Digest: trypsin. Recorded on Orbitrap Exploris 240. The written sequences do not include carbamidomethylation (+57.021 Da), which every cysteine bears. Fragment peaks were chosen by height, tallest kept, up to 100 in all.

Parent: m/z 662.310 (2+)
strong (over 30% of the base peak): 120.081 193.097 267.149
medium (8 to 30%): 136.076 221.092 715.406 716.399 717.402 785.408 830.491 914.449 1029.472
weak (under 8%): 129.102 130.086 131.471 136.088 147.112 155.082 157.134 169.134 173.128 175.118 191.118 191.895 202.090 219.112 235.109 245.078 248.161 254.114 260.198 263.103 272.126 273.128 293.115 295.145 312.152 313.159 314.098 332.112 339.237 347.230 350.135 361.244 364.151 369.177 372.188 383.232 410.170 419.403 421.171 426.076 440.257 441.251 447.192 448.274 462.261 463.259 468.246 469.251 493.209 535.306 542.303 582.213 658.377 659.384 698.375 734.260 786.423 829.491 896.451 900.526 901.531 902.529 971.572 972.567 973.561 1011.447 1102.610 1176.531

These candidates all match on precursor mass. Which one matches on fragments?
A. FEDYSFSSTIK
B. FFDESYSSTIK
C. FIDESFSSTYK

Option B, FFDESYSSTIK. Series b and y, matched ions: 6 for A, 12 for B and 2 for C.

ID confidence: 99%
Identified fragments:
ion	m/z
imm(F)	120.08
y1-H2O	129.10
y1-NH3	130.09
imm(Y)	136.08
y1	147.11
int FD-CO	235.11
int DE	245.08
y2	260.20
int FD	263.10
a2	267.15
b2	295.15
y3	361.24
b3	410.17
y4	448.27
y5	535.31
y6	698.38
y7	785.41
y8-H2O	896.45
y8	914.45
y9-H2O	1011.45
y9	1029.47
y10	1176.53